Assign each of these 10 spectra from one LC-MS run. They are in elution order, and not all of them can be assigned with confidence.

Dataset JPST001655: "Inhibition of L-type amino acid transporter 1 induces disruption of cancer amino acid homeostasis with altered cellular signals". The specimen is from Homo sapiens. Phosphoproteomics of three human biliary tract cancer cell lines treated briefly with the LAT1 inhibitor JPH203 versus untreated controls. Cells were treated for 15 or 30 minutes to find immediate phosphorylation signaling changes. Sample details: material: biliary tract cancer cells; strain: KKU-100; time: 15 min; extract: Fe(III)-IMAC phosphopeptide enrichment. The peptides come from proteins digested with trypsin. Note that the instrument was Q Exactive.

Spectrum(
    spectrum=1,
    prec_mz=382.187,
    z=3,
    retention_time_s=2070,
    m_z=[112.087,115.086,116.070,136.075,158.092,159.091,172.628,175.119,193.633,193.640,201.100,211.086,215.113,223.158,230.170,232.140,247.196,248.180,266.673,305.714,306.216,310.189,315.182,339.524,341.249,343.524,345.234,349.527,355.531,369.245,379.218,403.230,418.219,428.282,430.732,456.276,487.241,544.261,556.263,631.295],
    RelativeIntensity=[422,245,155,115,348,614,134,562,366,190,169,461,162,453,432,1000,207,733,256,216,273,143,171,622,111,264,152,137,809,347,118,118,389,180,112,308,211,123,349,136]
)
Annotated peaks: imm(R-NH3) (112.09), y1-NH3+ (158.09), imm(W) (159.09), y1+ (175.12), b1++ (193.64), y3-NH3++ (201.10), y2-NH3+ (215.11), whole tag (230.17), y2+ (232.14), b4-H3PO4++ (315.18), precursor-H3PO4+++ (349.53), y3+ (418.22), b2-NH3+ (456.28), y4-H3PO4+ (487.24)
Putative IDs:
* [TMT6plex]-RSSS[Phospho]WGR | probable, 90%
* [TMT6plex]-RSS[Phospho]SWGR | unlikely, 10%
Modifications: a TMT 6/10/11-plex tag on the N-terminus and phosphorylation on S4
Molecular formula: C42[13C]4H75N15[15N]O16P

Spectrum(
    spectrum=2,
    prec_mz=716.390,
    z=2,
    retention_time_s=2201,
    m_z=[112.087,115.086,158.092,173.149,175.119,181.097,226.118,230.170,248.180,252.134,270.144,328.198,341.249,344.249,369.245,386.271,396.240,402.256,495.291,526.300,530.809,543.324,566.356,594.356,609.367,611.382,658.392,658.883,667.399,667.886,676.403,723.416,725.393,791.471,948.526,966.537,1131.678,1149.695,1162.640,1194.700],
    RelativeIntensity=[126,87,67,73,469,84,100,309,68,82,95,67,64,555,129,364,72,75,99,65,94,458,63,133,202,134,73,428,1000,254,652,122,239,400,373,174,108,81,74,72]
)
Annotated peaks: imm(R-NH3) (112.09), y1-NH3+ (158.09), y1+ (175.12), int(PQ) (226.12), whole tag (230.17), int(PTA-H2O) (252.13), int(PTA) (270.14), y3-NH3+ (328.20), b1+ (386.27), b5-H3PO4++ (396.24), b7-H3PO4++ (495.29), y5-NH3+ (526.30), b8-H3PO4++ (530.81), y5+ (543.32), b3-NH3+ (594.36), b3+ (611.38), precursor-H3PO4++ (667.40), y7-H3PO4+ (723.42), b5-H3PO4+ (791.47), y9-H3PO4+ (948.53)
Putative IDs:
* [TMT6plex]-RPQPT[Phospho]PTAVR | confident, 99%
Modifications: a TMT 6/10/11-plex tag on the N-terminus and phosphorylation on T5
Molecular formula: C56[13C]4H104N18[15N]O19P

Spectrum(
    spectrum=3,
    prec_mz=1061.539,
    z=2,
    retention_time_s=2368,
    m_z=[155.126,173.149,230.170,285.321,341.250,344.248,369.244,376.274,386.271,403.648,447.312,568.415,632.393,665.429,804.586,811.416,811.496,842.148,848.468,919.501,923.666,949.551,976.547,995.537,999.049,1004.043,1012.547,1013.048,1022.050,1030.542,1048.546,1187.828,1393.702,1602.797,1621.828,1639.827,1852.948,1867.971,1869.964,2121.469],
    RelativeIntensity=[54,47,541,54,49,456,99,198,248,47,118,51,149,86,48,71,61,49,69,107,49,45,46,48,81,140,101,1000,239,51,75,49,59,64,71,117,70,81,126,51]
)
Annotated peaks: whole tag (230.17), y1+ (376.27), b1+ (386.27), y2+ (447.31), a3+ (568.42), y4+ (632.39), b4-H3PO4+ (665.43), y6+ (848.47), y7+ (919.50), b7-H3PO4+ (976.55), precursor-H3PO4++ (1012.55), y8-H2O+ (1030.54), y8+ (1048.55)
Putative IDs:
* [TMT6plex]-RPLS[Phospho]SSHEASEGQAK[TMT6plex] | possible, 40%
* [TMT6plex]-RPLSS[Phospho]SHEASEGQAK[TMT6plex] | unlikely, 35%
* [TMT6plex]-RPLSSS[Phospho]HEASEGQAK[TMT6plex] | unlikely, 25%

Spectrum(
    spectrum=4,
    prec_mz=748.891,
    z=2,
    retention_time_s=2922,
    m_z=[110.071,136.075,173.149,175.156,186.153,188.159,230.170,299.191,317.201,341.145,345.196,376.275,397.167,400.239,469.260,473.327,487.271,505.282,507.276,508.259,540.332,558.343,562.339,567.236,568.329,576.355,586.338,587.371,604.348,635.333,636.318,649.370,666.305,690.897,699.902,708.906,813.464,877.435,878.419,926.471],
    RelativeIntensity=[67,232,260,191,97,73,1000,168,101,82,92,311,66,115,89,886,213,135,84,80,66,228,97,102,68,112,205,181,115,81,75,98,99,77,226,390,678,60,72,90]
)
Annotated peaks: whole tag (230.17), int(PEN) (341.15), y1+ (376.28), b1+ (397.17), b2-H3PO4+ (400.24), y2+ (473.33), b3-H3PO4+ (487.27), b3-H2O+ (567.24), b4-H3PO4+ (586.34), y3+ (587.37), b4-H2O+ (666.31), precursor-H3PO4++ (699.90), y5+ (813.46), b7-H3PO4+ (926.47)
Putative IDs:
* [TMT6plex]-S[Phospho]TSVPENPK[TMT6plex] | likely, 80%
* [TMT6plex]-ST[Phospho]SVPENPK[TMT6plex] | unlikely, 15%

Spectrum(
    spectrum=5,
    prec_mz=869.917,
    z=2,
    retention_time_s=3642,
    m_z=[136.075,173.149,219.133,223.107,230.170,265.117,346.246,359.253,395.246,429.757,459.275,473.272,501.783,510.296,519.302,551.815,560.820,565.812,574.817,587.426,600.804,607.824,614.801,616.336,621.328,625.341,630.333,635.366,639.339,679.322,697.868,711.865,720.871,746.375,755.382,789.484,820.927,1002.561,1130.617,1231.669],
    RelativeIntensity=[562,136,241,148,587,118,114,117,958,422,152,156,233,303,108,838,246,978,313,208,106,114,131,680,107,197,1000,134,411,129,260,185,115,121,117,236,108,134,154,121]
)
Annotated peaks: imm(Y) (136.08), y2+ (219.13), whole tag (230.17), b5-H3PO4++ (473.27), b6-H3PO4++ (501.78), b7-H3PO4++ (565.81), b1+ (587.43), b7++ (614.80), b8-H3PO4++ (630.33), b8++ (679.32), b9-H3PO4++ (711.87), b10-H3PO4++ (755.38), b3+ (789.48), precursor-H3PO4++ (820.93), b6-H3PO4+ (1002.56), b7-H3PO4+ (1130.62)
Putative IDs:
* [TMT6plex]-K[TMT6plex]SDS[Phospho]SGQEYSL | probable, 85%
* [TMT6plex]-K[TMT6plex]SDSS[Phospho]GQEYSL | unlikely, 10%
Modifications: a TMT 6/10/11-plex tag on the N-terminus, a TMT 6/10/11-plex tag on K1 and phosphorylation on S4
Molecular formula: C65[13C]8H118N15[15N]2O29P

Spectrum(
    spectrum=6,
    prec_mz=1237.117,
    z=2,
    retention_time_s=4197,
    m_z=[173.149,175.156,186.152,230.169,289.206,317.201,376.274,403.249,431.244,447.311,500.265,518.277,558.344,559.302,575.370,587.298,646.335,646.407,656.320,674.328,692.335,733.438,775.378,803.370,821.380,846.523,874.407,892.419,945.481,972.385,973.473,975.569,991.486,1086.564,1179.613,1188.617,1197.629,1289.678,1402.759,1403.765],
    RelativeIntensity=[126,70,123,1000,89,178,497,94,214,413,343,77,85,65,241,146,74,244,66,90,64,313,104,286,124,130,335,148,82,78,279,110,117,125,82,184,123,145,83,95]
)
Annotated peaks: whole tag (230.17), a1+ (289.21), b1+ (317.20), y1+ (376.27), a2+ (403.25), b2+ (431.24), y2+ (447.31), b3-H2O+ (500.27), b3+ (518.28), y3-NH3+ (558.34), y3+ (575.37), b4-H3PO4+ (587.30), y4+ (646.41), b5-H3PO4+ (674.33), y5+ (733.44), b6-H3PO4+ (803.37), y6+ (846.52), b7-H3PO4+ (874.41), b7+ (972.39), b8-H3PO4+ (973.47), y7+ (975.57), b9-H3PO4+ (1086.56), y10+ (1289.68), y11+ (1402.76), y11+ isotope (1403.77)
Putative IDs:
* [TMT6plex]-SNSS[Phospho]SEAVLGQEELSAQAK[TMT6plex] | possible, 55%
* [TMT6plex]-SNSSS[Phospho]EAVLGQEELSAQAK[TMT6plex] | unlikely, 35%
* [TMT6plex]-SNS[Phospho]SSEAVLGQEELSAQAK[TMT6plex] | unlikely, 5%

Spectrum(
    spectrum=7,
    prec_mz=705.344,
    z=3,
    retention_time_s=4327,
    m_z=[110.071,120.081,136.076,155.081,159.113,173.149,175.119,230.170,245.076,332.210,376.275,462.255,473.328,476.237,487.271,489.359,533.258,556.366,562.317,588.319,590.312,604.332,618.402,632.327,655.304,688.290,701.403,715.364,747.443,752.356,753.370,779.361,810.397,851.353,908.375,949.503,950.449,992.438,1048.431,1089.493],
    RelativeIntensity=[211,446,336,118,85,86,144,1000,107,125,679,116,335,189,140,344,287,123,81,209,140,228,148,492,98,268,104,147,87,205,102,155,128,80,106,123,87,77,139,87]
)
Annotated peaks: imm(Y) (136.08), whole tag (230.17), int(DE) (245.08), y1+ (376.28), b2-H3PO4+ (462.26), y2+ (489.36), b4-H3PO4+ (590.31), y3+ (618.40), b4+ (688.29), y4+ (747.44), b5-H3PO4+ (753.37), b6-H3PO4+ (810.40), b5+ (851.35), b6+ (908.38), y6+ (949.50), b8-H2O+ (1048.43)
Putative IDs:
* [TMT6plex]-YS[Phospho]GAYGASVSDEELK[TMT6plex] | confident, 99%
Modifications: a TMT 6/10/11-plex tag on the N-terminus, phosphorylation on S2 and a TMT 6/10/11-plex tag on K15
Molecular formula: C84[13C]8H143N18[15N]2O34P

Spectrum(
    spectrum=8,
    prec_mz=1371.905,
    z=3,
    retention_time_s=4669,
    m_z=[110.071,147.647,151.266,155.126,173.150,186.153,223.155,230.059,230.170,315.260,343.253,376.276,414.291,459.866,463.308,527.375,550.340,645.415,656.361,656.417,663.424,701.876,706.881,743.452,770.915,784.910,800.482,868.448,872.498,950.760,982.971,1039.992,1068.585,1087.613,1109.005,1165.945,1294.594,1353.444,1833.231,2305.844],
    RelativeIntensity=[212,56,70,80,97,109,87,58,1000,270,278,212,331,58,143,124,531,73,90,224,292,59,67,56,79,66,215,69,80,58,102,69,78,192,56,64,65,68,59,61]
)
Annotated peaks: imm(H) (110.07), y2-H2O++ (223.16), whole tag (230.17), a1+ (315.26), b1+ (343.25), y1+ (376.28), b2+ (414.29), y2+ (463.31), b3+ (527.38), y3+ (550.34), y4-H2O+ (645.42), b10++ (656.36), b4+ (656.42), y4+ (663.42), b5+ (743.45), b12++ (784.91), y5+ (800.48), b6+ (872.50), b8-NH3+ (1068.59), y7+ (1087.61)
Putative IDs:
* [TMT6plex]-IALESEGRPEEQM[Oxidation]ES[Phospho]DNC[Carbamidomethyl]S[Phospho]GGDDDWTHLSSK[TMT6plex] | probable, 85%
Modifications: a TMT 6/10/11-plex tag on the N-terminus, oxidation on M13, phosphorylation on S15, carbamidomethylation on C18, phosphorylation on S19 and a TMT 6/10/11-plex tag on K31
Molecular formula: C156[13C]8H257N43[15N]2O70P2S2

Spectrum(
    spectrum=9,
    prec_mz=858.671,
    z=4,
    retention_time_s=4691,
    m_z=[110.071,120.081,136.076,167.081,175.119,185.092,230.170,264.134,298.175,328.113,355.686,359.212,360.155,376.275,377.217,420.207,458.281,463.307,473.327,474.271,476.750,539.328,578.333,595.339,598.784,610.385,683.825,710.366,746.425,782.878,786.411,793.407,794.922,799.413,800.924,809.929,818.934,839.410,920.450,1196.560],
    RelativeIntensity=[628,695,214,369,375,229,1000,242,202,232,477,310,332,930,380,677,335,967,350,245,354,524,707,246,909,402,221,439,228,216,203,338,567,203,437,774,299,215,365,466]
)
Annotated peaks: imm(H) (110.07), whole tag (230.17), b3++ (298.18), b4++ (355.69), b1+ (359.21), y1+ (376.28), b5++ (420.21), b2+ (458.28), b6++ (476.75), b3+ (595.34), b8++ (598.78), y3+ (610.39), b4+ (710.37), b5+ (839.41), b8+ (1196.56)
Putative IDs:
* [TMT6plex]-EVHDELEDLPS[Phospho]PPPPLS[Phospho]PPPTTSPHK[TMT6plex] | possible, 45%
* [TMT6plex]-EVHDELEDLPS[Phospho]PPPPLSPPPTTS[Phospho]PHK[TMT6plex] | unlikely, 15%
* [TMT6plex]-EVHDELEDLPSPPPPLS[Phospho]PPPTTS[Phospho]PHK[TMT6plex] | unlikely, 10%

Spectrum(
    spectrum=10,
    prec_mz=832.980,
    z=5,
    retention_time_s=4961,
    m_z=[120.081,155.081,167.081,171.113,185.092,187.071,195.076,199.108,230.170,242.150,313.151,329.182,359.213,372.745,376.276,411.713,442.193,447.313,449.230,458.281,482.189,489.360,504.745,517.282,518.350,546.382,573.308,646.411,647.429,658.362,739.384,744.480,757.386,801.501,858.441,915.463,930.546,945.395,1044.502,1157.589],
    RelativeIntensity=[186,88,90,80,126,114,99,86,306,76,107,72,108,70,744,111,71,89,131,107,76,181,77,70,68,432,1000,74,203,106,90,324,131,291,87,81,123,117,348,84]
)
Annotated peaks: int(GP) (155.08), int(PS-H2O) (167.08), int(GL) (171.11), int(PS) (185.09), int(GE) (187.07), int(PT) (199.11), whole tag (230.17), int(LQ) (242.15), int(PSQ) (313.15), b1+ (359.21), y5++ (372.75), y1+ (376.28), int(PSQE) (442.19), b2+ (458.28), y2+ (489.36), y3+ (546.38), b3+ (573.31), y4+ (647.43), b5-H2O+ (739.38), y5+ (744.48), b5+ (757.39), y6+ (801.50), b6+ (858.44), b7+ (915.46), y7+ (930.55), b8+ (1044.50), b9+ (1157.59)
Putative IDs:
* [TMT6plex]-EVDPSTGELQS[Phospho]LQM[Oxidation]PES[Phospho]EGPSSLDPSQEGPTGLK[TMT6plex] | unlikely, 15%
* [TMT6plex]-EVDPSTGELQS[Phospho]LQM[Oxidation]PESEGPS[Phospho]SLDPSQEGPTGLK[TMT6plex] | unlikely, 10%
* [TMT6plex]-EVDPSTGELQS[Phospho]LQM[Oxidation]PESEGPSS[Phospho]LDPSQEGPTGLK[TMT6plex] | unlikely, 10%
* [TMT6plex]-EVDPSTGELQS[Phospho]LQM[Oxidation]PESEGPSSLDPS[Phospho]QEGPTGLK[TMT6plex] | unlikely, 10%